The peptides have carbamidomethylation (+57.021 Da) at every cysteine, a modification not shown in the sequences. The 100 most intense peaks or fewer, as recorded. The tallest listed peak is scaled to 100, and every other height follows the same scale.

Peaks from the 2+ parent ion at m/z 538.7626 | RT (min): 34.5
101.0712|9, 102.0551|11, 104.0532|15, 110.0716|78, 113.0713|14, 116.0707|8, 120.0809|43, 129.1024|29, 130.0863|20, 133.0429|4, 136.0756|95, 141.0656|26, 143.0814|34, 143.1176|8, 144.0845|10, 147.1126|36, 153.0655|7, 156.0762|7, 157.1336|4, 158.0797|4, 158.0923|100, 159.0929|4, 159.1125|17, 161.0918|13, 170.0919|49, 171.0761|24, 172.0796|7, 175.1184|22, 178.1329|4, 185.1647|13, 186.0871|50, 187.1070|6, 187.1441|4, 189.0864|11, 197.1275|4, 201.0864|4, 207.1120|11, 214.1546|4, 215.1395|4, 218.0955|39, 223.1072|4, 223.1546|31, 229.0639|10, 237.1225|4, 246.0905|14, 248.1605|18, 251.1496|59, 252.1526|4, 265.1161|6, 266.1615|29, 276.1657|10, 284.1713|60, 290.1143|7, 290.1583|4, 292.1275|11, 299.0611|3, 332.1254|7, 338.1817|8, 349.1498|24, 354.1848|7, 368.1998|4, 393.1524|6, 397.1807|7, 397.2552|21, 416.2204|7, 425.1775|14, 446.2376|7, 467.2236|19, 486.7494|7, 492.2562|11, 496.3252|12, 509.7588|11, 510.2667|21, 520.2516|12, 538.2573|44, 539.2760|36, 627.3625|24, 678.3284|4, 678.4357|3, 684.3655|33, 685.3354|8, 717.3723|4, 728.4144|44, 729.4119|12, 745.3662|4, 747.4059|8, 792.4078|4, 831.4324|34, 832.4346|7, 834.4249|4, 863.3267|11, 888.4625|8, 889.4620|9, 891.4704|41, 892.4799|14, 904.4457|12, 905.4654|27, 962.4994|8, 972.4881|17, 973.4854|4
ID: NMFGETLHK
Match probability: 99%
Mods: none
Formula: C47H73N13O14S
Theoretical neutral mass: 1075.5121 Da
Matched intensity: 28%
Bonds covered: 5 of 8
Source protein: Neurofibromin (NF1, P21359)
Measured neutral mass: 1075.511 Da
Residues whose order the peaks leave open: N1-M2, G4-T6
Annotation: imm E 102.0551 | imm M 104.0532 | imm H 110.0716 | imm F 120.0809 | y1-H2O 129.1024 | y1-NH3 130.0863 | y1 147.1126 | a2 218.0955 | b2-NH3 229.0639 | b2 246.0905 | y2-H2O 266.1615 | y2 284.1713 | y3 397.2552 | y7++ 416.2204 | y6 684.3655 | y7 831.4324 | y7 isotope 832.4346

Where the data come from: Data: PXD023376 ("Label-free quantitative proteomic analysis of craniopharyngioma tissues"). In terms of species, the sample is from Homo sapiens. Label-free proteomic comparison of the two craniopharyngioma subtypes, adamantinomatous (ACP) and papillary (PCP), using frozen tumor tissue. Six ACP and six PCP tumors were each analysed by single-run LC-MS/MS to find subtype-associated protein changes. Recorded for this sample: material: tumor tissue; clinical group: papillary craniopharyngioma. Cleaved with trypsin. Fragmentation: HCD; instrument: Q Exactive Plus.